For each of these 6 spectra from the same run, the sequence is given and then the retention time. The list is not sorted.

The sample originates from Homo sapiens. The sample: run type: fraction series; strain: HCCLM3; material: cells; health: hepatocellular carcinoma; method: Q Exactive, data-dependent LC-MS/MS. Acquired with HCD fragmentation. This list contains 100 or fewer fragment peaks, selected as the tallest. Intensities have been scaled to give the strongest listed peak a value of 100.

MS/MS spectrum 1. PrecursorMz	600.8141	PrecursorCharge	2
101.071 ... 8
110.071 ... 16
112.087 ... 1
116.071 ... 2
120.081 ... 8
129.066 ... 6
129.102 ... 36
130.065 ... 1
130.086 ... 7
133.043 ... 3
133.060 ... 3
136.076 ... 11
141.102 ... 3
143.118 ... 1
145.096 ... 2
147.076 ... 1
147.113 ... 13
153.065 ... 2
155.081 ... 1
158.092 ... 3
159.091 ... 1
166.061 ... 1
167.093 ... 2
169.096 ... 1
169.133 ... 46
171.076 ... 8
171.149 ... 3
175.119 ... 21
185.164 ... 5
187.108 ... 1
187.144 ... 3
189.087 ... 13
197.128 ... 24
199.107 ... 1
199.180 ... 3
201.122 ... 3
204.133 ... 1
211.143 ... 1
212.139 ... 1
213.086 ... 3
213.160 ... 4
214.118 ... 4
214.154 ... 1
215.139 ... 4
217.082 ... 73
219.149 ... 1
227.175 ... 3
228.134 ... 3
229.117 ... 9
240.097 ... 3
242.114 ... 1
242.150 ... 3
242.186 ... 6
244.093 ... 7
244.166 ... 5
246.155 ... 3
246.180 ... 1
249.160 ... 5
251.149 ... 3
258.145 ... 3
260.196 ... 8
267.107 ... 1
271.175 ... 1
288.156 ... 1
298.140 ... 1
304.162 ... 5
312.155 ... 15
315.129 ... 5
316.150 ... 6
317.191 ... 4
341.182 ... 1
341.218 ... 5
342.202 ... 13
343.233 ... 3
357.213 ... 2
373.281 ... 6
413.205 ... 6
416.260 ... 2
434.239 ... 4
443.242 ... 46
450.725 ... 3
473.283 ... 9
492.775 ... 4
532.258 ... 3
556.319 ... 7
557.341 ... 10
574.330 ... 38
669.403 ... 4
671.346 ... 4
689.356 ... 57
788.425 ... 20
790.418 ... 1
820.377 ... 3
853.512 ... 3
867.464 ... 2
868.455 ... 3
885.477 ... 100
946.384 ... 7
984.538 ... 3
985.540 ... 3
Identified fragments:
  175.12 y1+ +R
  246.16 y2+ +A
  317.19 y3+ +A
  416.26 y4+ +V
  473.28 y5+ +G
  574.33 y6+ +T
  689.36 y7+ +D
  788.43 y8+ +V
  885.48 y9+ +P
  443.24 y9++
  984.54 y10+ +V
  492.78 y10++
  217.08 b2+ +TD
  316.15 b3+ +V
  413.21 b4+ +P
  158.09 y1-NH3+
  556.32 y6-H2O+
  671.35 y7-H2O+
  867.46 y9-H2O+
  868.46 y9-NH3+
  434.24 y9-H2O++
  298.14 b3-H2O+
  189.09 a2+
  288.16 a3+
  169.13 int VP-CO
  197.13 int VP
  228.13 int GVA
  242.15 int VAA
  258.15 int TGV
  312.16 int DVP
  112.09 imm(R-NH3)
  985.54 y10+ iso1
Peptide candidates:
1. TDVPVDTGVAAR 99%
tR = 22.7 min

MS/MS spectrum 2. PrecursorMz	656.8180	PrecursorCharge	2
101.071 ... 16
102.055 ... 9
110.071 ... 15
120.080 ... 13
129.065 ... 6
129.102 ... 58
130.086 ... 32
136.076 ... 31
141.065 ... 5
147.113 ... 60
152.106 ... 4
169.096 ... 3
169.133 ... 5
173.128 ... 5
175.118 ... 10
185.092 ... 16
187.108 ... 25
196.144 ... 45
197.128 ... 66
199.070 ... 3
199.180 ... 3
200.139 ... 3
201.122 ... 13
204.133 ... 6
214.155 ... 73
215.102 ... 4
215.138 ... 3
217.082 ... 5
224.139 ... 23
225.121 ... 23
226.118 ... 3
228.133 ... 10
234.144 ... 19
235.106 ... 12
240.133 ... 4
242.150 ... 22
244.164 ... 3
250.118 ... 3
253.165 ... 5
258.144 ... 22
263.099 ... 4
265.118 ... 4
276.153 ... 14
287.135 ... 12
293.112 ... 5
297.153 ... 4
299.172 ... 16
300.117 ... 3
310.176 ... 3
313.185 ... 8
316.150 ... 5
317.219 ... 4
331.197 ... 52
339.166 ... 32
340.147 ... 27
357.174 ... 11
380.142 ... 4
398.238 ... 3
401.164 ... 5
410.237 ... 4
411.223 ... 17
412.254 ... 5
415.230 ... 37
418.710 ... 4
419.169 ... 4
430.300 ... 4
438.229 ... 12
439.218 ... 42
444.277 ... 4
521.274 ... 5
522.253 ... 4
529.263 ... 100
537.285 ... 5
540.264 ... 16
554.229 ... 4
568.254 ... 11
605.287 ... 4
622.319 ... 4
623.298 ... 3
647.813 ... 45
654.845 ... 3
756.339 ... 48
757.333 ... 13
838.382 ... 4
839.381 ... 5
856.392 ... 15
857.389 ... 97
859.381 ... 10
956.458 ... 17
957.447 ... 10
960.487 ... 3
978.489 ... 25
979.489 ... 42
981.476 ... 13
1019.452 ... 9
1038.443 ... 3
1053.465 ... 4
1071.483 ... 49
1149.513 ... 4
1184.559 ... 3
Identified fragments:
  147.11 y1+ +K
  276.15 y2+ +E
  439.22 y3+ +Y
  568.25 y4+ +E
  756.34 y6+ +TS
  857.39 y7+ +T
  956.46 y8+ +V
  1071.48 y9+ +D
  1184.56 y10+ +L
  242.15 b2+ +QL
  357.17 b3+ +D
  129.10 y1-H2O+
  130.09 y1-NH3+
  258.14 y2-H2O+
  839.38 y7-H2O+
  1053.47 y9-H2O+
  224.14 b2-H2O+
  225.12 b2-NH3+
  339.17 b3-H2O+
  340.15 b3-NH3+
  438.23 b4-H2O+
  540.26 b5-NH3+
  856.39 b8-H2O+
  101.07 a1+
  214.16 a2+
  647.81 parent-H2O++
  173.13 int VT-CO
  187.11 int DV-CO
  199.07 int SE-H2O
  201.12 int VT
  215.10 int DV
  217.08 int SE
  265.12 int EY-CO
  293.11 int EY
  316.15 int DVT
  380.14 int SEY
  102.06 imm(E)
  136.08 imm(Y)
Peptide candidates:
1. QLDVTTSEYEK 99%
tR = 24.1 min

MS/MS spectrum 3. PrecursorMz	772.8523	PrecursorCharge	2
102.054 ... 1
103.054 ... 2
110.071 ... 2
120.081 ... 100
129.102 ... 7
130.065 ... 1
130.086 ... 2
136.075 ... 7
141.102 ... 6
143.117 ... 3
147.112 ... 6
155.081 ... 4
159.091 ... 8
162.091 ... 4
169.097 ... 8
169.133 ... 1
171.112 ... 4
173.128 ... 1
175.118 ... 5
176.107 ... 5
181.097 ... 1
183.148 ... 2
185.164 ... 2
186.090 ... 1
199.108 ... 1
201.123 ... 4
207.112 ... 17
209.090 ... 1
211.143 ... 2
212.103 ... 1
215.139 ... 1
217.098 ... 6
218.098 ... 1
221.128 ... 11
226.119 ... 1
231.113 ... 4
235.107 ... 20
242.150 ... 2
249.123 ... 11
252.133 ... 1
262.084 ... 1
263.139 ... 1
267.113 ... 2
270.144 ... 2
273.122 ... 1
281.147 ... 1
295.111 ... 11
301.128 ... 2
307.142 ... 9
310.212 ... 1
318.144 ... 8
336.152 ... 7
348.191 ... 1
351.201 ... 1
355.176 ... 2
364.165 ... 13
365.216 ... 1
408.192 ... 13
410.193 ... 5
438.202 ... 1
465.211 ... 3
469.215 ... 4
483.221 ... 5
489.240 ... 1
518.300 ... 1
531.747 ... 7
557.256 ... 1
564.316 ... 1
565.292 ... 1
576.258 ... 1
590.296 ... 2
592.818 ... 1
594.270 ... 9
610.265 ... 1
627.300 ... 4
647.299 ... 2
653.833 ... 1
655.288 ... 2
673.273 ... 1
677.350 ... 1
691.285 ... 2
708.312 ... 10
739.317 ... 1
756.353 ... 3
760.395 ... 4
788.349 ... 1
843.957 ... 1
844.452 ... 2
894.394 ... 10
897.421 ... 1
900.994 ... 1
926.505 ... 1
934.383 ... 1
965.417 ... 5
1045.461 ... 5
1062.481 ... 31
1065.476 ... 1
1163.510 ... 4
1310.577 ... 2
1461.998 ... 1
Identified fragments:
  147.11 y1+ +K
  307.14 y2+ +C[+57.0215]
  408.19 y3+ +T
  594.27 y4+ +W
  708.31 y5+ +N
  894.39 y6+ +W
  965.42 y7+ +A
  1062.48 y8+ +P
  531.75 y8++
  1163.51 y9+ +T
  1310.58 y10+ +F
  235.11 b2+ +FS
  483.22 b4+ +FT
  129.10 y1-H2O+
  130.09 y1-NH3+
  576.26 y4-H2O+
  691.29 y5-NH3+
  1045.46 y8-NH3+
  647.30 y10-NH3++
  217.10 b2-H2O+
  364.17 b3-H2O+
  465.21 b4-H2O+
  207.11 a2+
  141.10 int PA-CO
  169.10 int PA
  171.11 int TP-CO
  181.10 int TP-H2O
  199.11 int TP
  221.13 int FT-CO
  231.11 int FT-H2O
  249.12 int FT
  252.13 int TPA-H2O
  262.08 int TC[+57.0215]
  270.14 int TPA
  301.13 int WN
  318.14 int SFT-H2O
  336.15 int SFT
  355.18 int PAW
  469.22 int PAWN
  120.08 imm(F)
  159.09 imm(W)
  218.10 b2-H2O+ iso1
Peptide candidates:
1. FSFTPAWNWTC[+57.0215]K 99%
tR = 43.7 min

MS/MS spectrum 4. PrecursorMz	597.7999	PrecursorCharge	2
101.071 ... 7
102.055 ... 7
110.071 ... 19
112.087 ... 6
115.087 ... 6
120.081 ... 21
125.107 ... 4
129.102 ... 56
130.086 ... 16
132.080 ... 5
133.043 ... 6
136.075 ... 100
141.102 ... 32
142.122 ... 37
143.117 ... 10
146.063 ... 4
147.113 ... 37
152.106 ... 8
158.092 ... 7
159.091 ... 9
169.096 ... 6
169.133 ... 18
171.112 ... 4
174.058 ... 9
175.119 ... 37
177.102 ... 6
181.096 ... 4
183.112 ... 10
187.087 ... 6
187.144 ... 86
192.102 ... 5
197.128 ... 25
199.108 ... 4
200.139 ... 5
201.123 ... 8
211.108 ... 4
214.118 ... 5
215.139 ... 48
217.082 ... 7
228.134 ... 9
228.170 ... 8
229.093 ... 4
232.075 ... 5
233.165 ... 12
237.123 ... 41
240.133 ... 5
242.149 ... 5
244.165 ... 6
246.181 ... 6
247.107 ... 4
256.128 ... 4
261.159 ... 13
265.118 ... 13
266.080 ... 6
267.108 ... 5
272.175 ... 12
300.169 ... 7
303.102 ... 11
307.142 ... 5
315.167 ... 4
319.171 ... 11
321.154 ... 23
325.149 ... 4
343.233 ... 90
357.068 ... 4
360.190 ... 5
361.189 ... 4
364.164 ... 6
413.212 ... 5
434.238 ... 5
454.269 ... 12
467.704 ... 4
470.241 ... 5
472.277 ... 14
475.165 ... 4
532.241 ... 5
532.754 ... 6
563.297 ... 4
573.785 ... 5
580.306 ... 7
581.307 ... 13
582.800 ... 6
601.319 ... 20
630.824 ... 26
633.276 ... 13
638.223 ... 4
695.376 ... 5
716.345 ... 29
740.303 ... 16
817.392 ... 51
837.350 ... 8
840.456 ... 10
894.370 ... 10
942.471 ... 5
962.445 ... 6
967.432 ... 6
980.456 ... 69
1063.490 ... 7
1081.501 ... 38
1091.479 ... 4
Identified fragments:
  147.11 y1+ +K
  246.18 y2+ +V
  343.23 y3+ +P
  472.28 y4+ +E
  601.32 y5+ +E
  716.35 y6+ +D
  817.39 y7+ +T
  980.46 y8+ +Y
  1081.50 y9+ +T
  215.14 b2+ +IT
  129.10 y1-H2O+
  130.09 y1-NH3+
  228.17 y2-H2O+
  454.27 y4-H2O+
  962.45 y8-H2O+
  1063.49 y9-H2O+
  197.13 b2-H2O+
  360.19 b3-H2O+
  187.14 a2+
  217.08 int TD
  237.12 int TY-CO
  247.11 int TY-H2O
  265.12 int TY
  475.17 int TDEE
  102.06 imm(E)
  136.08 imm(Y)
Peptide candidates:
1. ITYTDEEPVK 99%
tR = 22.6 min

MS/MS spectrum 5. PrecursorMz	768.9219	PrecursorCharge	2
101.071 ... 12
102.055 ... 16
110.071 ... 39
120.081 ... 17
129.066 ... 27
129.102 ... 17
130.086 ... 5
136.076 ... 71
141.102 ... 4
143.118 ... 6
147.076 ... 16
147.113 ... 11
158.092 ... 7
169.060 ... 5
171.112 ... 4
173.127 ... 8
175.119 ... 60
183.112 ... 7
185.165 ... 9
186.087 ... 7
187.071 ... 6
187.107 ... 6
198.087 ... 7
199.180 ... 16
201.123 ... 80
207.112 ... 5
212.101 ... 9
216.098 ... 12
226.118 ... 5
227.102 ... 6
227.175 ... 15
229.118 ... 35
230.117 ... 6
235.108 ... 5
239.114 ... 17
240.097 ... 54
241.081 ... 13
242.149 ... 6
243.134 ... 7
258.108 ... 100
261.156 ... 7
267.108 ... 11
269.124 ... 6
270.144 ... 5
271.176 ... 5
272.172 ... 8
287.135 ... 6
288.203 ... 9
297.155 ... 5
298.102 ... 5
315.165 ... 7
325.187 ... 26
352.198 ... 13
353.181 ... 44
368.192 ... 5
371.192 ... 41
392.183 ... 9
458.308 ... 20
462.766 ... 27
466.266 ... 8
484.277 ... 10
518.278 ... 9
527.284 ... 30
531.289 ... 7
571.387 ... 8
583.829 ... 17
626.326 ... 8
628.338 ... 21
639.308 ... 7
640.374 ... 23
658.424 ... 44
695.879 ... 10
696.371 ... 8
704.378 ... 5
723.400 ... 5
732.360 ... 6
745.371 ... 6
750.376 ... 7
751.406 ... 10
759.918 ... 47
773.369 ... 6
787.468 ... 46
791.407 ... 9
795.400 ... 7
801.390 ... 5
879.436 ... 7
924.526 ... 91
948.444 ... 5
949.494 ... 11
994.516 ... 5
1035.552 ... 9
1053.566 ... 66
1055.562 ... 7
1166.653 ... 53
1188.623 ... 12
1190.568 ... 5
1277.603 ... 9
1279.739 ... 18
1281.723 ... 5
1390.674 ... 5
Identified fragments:
  175.12 y1+ +R
  288.20 y2+ +L
  458.31 y4+ +GL
  571.39 y5+ +L
  658.42 y6+ +S
  787.47 y7+ +E
  924.53 y8+ +H
  462.77 y8++
  1053.57 y9+ +E
  527.28 y9++
  1166.65 y10+ +L
  583.83 y10++
  1279.74 y11+ +I
  640.37 y11++
  258.11 b2+ +EQ
  371.19 b3+ +I
  484.28 b4+ +L
  750.38 b6+ +EH
  158.09 y1-NH3+
  271.18 y2-NH3+
  1035.55 y9-H2O+
  518.28 y9-H2O++
  240.10 b2-H2O+
  241.08 b2-NH3+
  353.18 b3-H2O+
  466.27 b4-H2O+
  732.36 b6-H2O+
  948.44 b8-H2O+
  102.06 a1+
  759.92 parent-H2O++
  143.12 int LG-CO
  171.11 int LG
  173.13 int SL-CO
  183.11 int SL-H2O
  199.18 int IL-CO
  201.12 int SL
  227.18 int IL
  239.11 int EH-CO
  242.15 int QI
  243.13 int LE
  267.11 int EH
  101.07 imm(Q)
  110.07 imm(H)
Peptide candidates:
1. EQILEHESLGLLR 99%
tR = 37.5 min

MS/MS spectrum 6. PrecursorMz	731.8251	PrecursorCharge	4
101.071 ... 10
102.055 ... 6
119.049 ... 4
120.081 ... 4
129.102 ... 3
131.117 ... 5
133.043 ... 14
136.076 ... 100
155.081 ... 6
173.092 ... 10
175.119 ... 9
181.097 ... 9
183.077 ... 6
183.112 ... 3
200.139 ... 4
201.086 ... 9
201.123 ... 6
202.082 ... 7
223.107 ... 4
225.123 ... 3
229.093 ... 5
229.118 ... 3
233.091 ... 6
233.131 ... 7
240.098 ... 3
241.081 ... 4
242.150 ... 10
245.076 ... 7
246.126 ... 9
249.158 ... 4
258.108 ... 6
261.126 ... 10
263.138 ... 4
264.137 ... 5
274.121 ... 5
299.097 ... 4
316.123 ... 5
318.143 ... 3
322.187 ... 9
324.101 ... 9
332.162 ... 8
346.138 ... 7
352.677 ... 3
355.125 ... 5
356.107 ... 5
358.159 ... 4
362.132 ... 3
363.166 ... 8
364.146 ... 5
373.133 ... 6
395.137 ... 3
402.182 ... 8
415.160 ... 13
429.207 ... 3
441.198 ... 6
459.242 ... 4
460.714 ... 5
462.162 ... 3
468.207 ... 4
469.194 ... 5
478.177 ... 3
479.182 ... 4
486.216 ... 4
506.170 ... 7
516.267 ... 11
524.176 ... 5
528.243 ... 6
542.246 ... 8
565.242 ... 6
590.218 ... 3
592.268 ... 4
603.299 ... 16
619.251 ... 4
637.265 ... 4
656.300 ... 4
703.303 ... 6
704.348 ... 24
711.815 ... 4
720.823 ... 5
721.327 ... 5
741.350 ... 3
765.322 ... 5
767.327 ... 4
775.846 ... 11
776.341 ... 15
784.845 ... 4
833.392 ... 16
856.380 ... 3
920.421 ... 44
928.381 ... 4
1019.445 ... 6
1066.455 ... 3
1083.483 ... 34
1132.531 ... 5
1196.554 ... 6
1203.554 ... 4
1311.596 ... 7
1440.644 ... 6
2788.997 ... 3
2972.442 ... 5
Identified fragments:
  175.12 y1+ +R
  322.19 y2+ +F
  459.24 y3+ +H
  516.27 y4+ +G
  603.30 y5+ +S
  704.35 y6+ +T
  352.68 y6++
  833.39 y7+ +E
  920.42 y8+ +S
  460.71 y8++
  1083.48 y9+ +Y
  542.25 y9++
  1196.55 y10+ +I
  1311.60 y11+ +D
  656.30 y11++
  1440.64 y12+ +E
  720.82 y12++
  784.85 y13++ +Q
  201.09 b2+ +EA
  364.15 b3+ +Y
  524.18 b4+ +C[+57.0215]
  637.27 b5+ +L
  765.32 b6+ +Q
  928.38 b7+ +Y
  1066.46 y9-NH3+
  711.82 y12-H2O++
  775.85 y13-H2O++
  776.34 y13-NH3++
  183.08 b2-H2O+
  346.14 b3-H2O+
  506.17 b4-H2O+
  619.25 b5-H2O+
  102.06 a1+
  173.09 a2+
  201.12 int DI-CO
  202.08 int SN
  229.09 int NN
  229.12 int DI
  240.10 int QE-H2O
  242.15 int LQ
  245.08 int ED
  246.13 int C[+57.0215]L-CO
  258.11 int QE
  274.12 int C[+57.0215]L
  316.12 int SNN
  324.10 int YC[+57.0215]
  355.13 int QED-H2O
  358.16 int EDI
  373.13 int QED
  395.14 int AYC[+57.0215]
  402.18 int C[+57.0215]LQ
  429.21 int SNNL
  486.22 int LQED
  565.24 int YC[+57.0215]LQ
  101.07 imm(Q)
  120.08 imm(F)
  133.04 imm(C(cam))
  136.08 imm(Y)
  721.33 y12++ iso1
Peptide candidates:
1. EAYC[+57.0215]LQYSNNLQEDIYSETSGHFR 99%
tR = 42.3 min